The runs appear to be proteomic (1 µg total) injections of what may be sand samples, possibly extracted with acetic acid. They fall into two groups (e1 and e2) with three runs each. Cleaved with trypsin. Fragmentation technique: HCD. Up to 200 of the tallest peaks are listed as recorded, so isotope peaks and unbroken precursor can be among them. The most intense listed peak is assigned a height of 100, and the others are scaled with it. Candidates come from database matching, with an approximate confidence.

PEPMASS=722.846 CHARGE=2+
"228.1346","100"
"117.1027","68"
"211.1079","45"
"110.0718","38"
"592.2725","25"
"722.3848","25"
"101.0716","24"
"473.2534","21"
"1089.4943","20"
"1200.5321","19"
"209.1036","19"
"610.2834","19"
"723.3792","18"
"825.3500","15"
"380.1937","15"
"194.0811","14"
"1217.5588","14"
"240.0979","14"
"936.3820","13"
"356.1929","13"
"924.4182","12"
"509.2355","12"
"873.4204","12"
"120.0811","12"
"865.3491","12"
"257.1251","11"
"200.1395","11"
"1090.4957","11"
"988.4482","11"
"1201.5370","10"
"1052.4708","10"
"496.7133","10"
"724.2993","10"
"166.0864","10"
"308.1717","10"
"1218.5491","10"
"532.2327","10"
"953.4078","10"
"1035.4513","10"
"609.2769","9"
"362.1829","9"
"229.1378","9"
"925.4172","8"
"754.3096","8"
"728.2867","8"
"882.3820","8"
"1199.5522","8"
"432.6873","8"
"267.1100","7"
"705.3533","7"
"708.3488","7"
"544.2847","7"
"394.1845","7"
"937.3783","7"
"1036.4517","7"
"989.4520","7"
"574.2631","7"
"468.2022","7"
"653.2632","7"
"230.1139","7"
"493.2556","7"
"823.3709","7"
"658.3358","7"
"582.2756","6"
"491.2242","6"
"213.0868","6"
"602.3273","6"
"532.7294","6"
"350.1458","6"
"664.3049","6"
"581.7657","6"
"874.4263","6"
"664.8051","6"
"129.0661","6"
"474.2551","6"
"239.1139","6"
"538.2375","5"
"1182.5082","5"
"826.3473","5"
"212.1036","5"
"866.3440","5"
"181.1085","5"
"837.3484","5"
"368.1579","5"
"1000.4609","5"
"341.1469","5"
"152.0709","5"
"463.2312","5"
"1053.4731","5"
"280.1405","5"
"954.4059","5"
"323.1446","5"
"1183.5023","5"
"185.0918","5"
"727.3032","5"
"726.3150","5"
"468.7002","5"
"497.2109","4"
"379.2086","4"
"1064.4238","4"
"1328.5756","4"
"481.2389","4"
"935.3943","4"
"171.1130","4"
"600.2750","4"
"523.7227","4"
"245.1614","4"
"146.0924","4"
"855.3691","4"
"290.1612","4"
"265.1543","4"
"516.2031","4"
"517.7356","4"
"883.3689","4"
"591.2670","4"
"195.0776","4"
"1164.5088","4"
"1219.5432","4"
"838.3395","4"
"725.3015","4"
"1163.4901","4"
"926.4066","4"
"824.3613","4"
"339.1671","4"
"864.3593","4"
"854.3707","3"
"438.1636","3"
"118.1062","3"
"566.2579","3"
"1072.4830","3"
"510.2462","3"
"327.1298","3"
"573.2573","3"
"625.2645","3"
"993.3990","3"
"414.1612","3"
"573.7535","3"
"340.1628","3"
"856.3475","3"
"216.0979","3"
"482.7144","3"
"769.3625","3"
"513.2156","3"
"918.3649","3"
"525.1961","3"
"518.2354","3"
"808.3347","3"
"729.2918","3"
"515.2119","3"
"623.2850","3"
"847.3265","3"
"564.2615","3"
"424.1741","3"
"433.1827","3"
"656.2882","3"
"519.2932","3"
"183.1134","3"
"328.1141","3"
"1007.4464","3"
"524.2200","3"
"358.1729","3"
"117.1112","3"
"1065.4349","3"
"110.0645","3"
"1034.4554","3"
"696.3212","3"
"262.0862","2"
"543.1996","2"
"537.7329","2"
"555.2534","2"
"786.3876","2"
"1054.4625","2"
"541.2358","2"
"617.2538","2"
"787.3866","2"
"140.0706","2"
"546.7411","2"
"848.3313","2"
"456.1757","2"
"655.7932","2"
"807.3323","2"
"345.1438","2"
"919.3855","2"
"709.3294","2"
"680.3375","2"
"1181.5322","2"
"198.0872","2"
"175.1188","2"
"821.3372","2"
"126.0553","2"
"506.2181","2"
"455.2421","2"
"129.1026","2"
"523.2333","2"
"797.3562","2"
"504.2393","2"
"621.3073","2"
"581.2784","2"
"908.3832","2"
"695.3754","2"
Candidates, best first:
1. VQQTDSQNAHAVF, 99%
Molecular formula: C61H93N19O22; Calculated monoisotopic mass: 1443.6743 Da; Share of listed intensity explained: 36%; Bonds covered: 11 of 12; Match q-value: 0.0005; Observed mass: 1443.677 Da; Order not fixed by the main ion series: V1-Q2
Fragment matches:
* 101.0716 = Imm-Q
* 110.0718 = Imm-H
* 120.0811 = Imm-F
* 166.0864 = y1
* 200.1395 = a2
* 211.1079 = b2-NH3
* 228.1346 = b2
* 229.1378 = b2 M+1
* 265.1543 = y2
* 280.1405 = AHA internal
* 308.1717 = HAV internal
* 323.1446 = NAH internal
* 339.1671 = b3-NH3
* 340.1628 = QQT-H2O internal
* 356.1929 = b3
* 358.1729 = QQT internal
* 379.2086 = AHAV internal
* 394.1845 = NAHA internal
* 455.2421 = y4-H2O
* 473.2534 = y4
* 474.2551 = y4 M+1
* 544.2847 = y5
* 546.7411 = b10-NH3 2+
* 555.2534 = b10 2+
* 581.7657 = b11-H2O 2+
* 600.2750 = y11-H2O 2+
* 609.2769 = y11 2+
* 658.3358 = y6
* 664.3049 = y12-H2O 2+
* 664.8051 = y12-H2O 2+ M+1
* 786.3876 = y7
* 787.3866 = y7 M+1
* 873.4204 = y8
* 874.4263 = y8 M+1
* 988.4482 = y9
* 989.4520 = y9 M+1
* 1089.4943 = y10
* 1090.4957 = y10 M+1
* 1199.5522 = y11-H2O
* 1200.5321 = y11-NH3
* 1201.5370 = y11-NH3 M+1
* 1217.5588 = y11
* 1328.5756 = y12-NH3